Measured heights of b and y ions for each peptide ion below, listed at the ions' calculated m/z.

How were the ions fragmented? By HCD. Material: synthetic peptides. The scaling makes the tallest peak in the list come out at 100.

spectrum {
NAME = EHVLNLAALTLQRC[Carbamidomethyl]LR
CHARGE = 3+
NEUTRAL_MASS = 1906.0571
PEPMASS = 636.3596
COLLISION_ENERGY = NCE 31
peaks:
175.1190 <11%>(y1) 267.1088 <33%>(b2) 366.1772 <20%>(b3) 565.8268 <6%>(y9 2+) 601.3453 <17%>(y10 2+) 604.3348 <1%>(y4) 657.8874 <14%>(y11 2+) 706.3882 <4%>(b6)
714.9088 <46%>(y12 2+) 771.4509 <100%>(y13 2+) 777.4254 <5%>(b7) 820.9850 <95%>(y14 2+) 848.4625 <1%>(b8)
}

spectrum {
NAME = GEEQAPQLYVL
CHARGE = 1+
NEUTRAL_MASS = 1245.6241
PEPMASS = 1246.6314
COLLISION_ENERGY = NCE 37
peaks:
187.0713 <100%>(b2) 231.1703 <19%>(y2) 316.1139 <50%>(b3) 444.1725 <25%>(b4) 515.2096 <43%>(b5) 612.2624 <5%>(b6) 732.4291 <8%>(y6) 740.3210 <5%>(b7)
853.4050 <4%>(b8)
}

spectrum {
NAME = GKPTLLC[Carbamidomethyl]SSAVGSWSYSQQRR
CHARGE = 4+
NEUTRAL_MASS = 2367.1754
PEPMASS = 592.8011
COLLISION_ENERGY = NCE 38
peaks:
175.1190 <37%>(y1) 186.1237 <23%>(b2) 419.2199 <3%>(y6 2+) 462.7359 <15%>(y7 2+) 497.3082 <16%>(b5) 555.7756 <15%>(y8 2+) 586.3106 <4%>(b12 2+) 599.2916 <16%>(y9 2+)
610.3923 <8%>(b6) 627.8024 <100%>(y10 2+) 677.3365 <61%>(y11 2+) 712.8551 <37%>(y12 2+) 728.3602 <3%>(y19 3+) 756.3711 <27%>(y13 2+) 799.8871 <34%>(y14 2+) 857.4550 <3%>(b8)
879.9025 <17%>(y15 2+) 944.4870 <5%>(b9) 1015.5241 <5%>(b10)
}

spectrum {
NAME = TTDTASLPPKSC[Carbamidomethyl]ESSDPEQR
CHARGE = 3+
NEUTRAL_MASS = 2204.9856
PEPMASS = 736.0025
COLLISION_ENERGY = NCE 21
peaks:
203.1026 <6%>(b2) 318.1296 <4%>(b3) 419.1772 <5%>(b4) 490.2144 <8%>(b5) 529.2729 <11%>(y4) 577.2464 <3%>(b6) 690.3304 <12%>(b7) 758.8384 <100%>(y13 2+)
815.3805 <14%>(y14 2+) 818.3639 <3%>(y7) 858.8965 <33%>(y15 2+) 894.4150 <16%>(y16 2+) 944.9389 <4%>(y17 2+) 1002.4524 <19%>(y18 2+)
}

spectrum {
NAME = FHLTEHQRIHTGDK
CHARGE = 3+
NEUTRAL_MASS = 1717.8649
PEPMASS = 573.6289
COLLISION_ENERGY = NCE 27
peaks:
147.1128 <9%>(y1) 262.1397 <2%>(y2) 285.1346 <51%>(b2) 319.1612 <1%>(y3) 398.2187 <10%>(b3) 420.2089 <2%>(y4) 477.7594 <2%>(y8 2+) 525.2674 <18%>(b8 2+)
546.2889 <6%>(y9 2+) 557.2678 <2%>(y5) 610.8102 <2%>(y10 2+) 628.3090 <2%>(b5) 661.3340 <30%>(y11 2+) 670.3519 <1%>(y6) 717.8760 <100%>(y12 2+) 729.3735 <3%>(b12 2+)
786.4055 <3%>(y13 2+) 786.8870 <16%>(b13 2+)
}

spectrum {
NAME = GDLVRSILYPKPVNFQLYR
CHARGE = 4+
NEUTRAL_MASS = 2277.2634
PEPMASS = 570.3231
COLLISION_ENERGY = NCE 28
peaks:
173.0557 <8%>(b2) 175.1190 <10%>(y1) 286.1397 <5%>(b3) 290.1661 <3%>(y4 2+) 314.6743 <2%>(b6 2+) 338.1823 <34%>(y2) 363.7003 <15%>(y5 2+) 371.2163 <12%>(b7 2+)
421.2399 <4%>(y10 3+) 427.7584 <11%>(b8 2+) 451.2664 <100%>(y3) 509.2900 <6%>(b9 2+) 518.7823 <13%>(y8 2+) 541.3093 <5%>(b5) 557.8164 <2%>(b10 2+) 567.3225 <3%>(b15 3+)
579.3250 <46%>(y4) 582.8298 <9%>(y9 2+) 628.3413 <12%>(b6) 631.3562 <79%>(y10 2+) 632.0281 <6%>(y15 3+) 665.0509 <21%>(y16 3+) 670.3903 <2%>(b12 2+) 702.7456 <26%>(y17 3+)
712.8879 <34%>(y11 2+) 719.9245 <8%>(b13 2+) 726.3933 <24%>(y5) 741.0879 <1%>(y18 3+) 741.4254 <42%>(b7) 769.4299 <23%>(y12 2+) 776.9459 <48%>(b14 2+) 840.4363 <4%>(y6)
850.4802 <14%>(b15 2+) 854.5094 <73%>(b8) 869.4880 <2%>(y14 2+) 914.5094 <3%>(b16 2+) 939.5047 <3%>(y7) 1017.5728 <41%>(b9) 1036.5575 <45%>(y8) 1164.6523 <1%>(y9)
1242.7205 <3%>(b11) 1261.7052 <2%>(y10)
}

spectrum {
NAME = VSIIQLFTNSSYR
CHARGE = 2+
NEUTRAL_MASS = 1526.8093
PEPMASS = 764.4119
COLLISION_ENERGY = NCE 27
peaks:
175.1190 <5%>(y1) 187.1077 <10%>(b2) 300.1918 <43%>(b3) 338.1823 <4%>(y2) 364.1721 <1%>(y6 2+) 413.2758 <22%>(b4) 425.2143 <7%>(y3) 437.7063 <1%>(y7 2+)
494.2484 <1%>(y8 2+) 512.2463 <12%>(y4) 541.3344 <14%>(b5) 558.2776 <6%>(y9 2+) 614.8196 <8%>(y10 2+) 626.2892 <19%>(y5) 654.4185 <10%>(b6) 671.3617 <3%>(y11 2+)
714.8777 <1%>(y12 2+) 727.3369 <47%>(y6) 801.4869 <3%>(b7) 874.4053 <100%>(y7) 902.5346 <1%>(b8) 987.4894 <75%>(y8) 1016.5775 <1%>(b9) 1103.6095 <1%>(b10)
1115.5480 <79%>(y9) 1228.6321 <25%>(y10) 1341.7162 <3%>(y11) 1428.7482 <2%>(y12)
}

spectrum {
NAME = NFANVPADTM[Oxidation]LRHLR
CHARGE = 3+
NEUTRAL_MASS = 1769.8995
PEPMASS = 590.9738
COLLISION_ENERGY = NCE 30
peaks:
175.1190 <6%>(y1) 262.1186 <27%>(b2) 333.1557 <17%>(b3) 425.2619 <1%>(y3) 447.1987 <7%>(b4) 471.7687 <19%>(y7 2+) 546.2671 <7%>(b5) 564.8008 <4%>(y9 2+)
613.3271 <100%>(y10 2+) 662.8613 <15%>(y11 2+) 719.8828 <50%>(y12 2+) 755.4014 <77%>(y13 2+) 828.9355 <3%>(y14 2+)
}

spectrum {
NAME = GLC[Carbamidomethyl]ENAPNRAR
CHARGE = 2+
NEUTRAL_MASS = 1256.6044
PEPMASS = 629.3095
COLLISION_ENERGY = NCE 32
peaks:
171.1128 <15%>(b2) 175.1190 <82%>(y1) 246.1561 <27%>(y2) 307.1801 <8%>(y5 2+) 331.1435 <38%>(b3) 342.6986 <22%>(y6 2+) 399.7201 <100%>(y7 2+) 460.1860 <9%>(b4)
464.2414 <22%>(y8 2+) 544.2567 <55%>(y9 2+) 600.7988 <7%>(y10 2+) 613.3528 <37%>(y5) 645.2661 <20%>(b6) 684.3900 <12%>(y6) 798.4329 <11%>(y7) 927.4755 <9%>(y8)
1012.4629 <15%>(b9) 1083.5000 <33%>(b10) 1087.5061 <4%>(y9)
}

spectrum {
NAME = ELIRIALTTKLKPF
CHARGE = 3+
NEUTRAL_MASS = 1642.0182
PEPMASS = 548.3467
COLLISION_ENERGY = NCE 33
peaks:
166.0863 <38%>(y1) 243.1339 <6%>(b2) 263.1390 <100%>(y2) 316.7101 <9%>(y5 2+) 348.7238 <9%>(b6 2+) 367.2340 <19%>(y6 2+) 391.2340 <17%>(y3) 417.7578 <20%>(y7 2+)
474.2999 <12%>(y8 2+) 504.3181 <19%>(y4) 509.8184 <3%>(y9 2+) 512.3191 <8%>(b4) 625.4032 <7%>(b5) 626.9030 <15%>(b11 2+) 632.4130 <23%>(y5) 644.4110 <5%>(y11 2+)
690.9505 <16%>(b12 2+) 696.4403 <40%>(b6) 700.9530 <22%>(y12 2+) 733.4607 <26%>(y6) 739.4769 <5%>(b13 2+) 757.4951 <6%>(y13 2+) 809.5244 <38%>(b7) 834.5084 <16%>(y7)
910.5720 <17%>(b8) 947.5924 <5%>(y8) 1011.6197 <14%>(b9) 1139.7147 <7%>(b10)
}

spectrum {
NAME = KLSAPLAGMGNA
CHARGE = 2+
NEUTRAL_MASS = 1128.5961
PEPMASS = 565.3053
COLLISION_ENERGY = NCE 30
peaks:
204.0979 <30%>(y2) 242.1863 <9%>(b2) 261.1194 <21%>(y3) 329.2183 <10%>(b3) 341.2183 <12%>(b7 2+) 369.7291 <21%>(b8 2+) 392.1598 <9%>(y4) 400.2554 <48%>(b4)
435.2493 <13%>(b9 2+) 449.1813 <15%>(y5) 463.7600 <12%>(b10 2+) 497.3082 <3%>(b5) 520.2184 <14%>(y6) 520.7815 <7%>(b11 2+) 610.3923 <34%>(b6) 633.3025 <3%>(y7)
681.4294 <56%>(b7) 730.3552 <33%>(y8) 738.4509 <100%>(b8) 801.3923 <5%>(y9) 869.4913 <71%>(b9) 926.5128 <36%>(b10) 1040.5558 <5%>(b11)
}